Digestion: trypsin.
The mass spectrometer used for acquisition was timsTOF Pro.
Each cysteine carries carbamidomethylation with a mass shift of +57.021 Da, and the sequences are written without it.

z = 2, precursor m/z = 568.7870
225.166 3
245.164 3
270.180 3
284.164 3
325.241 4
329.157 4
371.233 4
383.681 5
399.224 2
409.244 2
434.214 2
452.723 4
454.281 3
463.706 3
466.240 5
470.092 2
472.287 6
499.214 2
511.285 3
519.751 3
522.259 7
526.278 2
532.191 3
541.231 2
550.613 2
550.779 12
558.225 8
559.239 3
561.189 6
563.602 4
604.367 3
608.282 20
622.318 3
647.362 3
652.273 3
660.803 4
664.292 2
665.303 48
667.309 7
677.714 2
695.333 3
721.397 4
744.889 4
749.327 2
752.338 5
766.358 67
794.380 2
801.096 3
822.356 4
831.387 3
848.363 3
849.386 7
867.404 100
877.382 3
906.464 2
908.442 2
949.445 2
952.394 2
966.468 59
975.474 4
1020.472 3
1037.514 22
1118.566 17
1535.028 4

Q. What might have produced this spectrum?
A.
1) VAVTTGSSQMR: 99%

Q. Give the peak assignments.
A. 867.404 (y8+); 766.358 (y7+); 966.468 (y9+); 665.303 (y6+); 1037.514 (y10+); 608.282 (y5+); 849.386 (y8-H2O+); 383.681 (y7++); 371.233 (b4+); 270.180 (b3+); 1020.472 (y10-NH3+); 511.285 (b6-H2O+); 949.445 (y9-NH3+); 749.327 (y7-NH3+); 434.214 (y3+)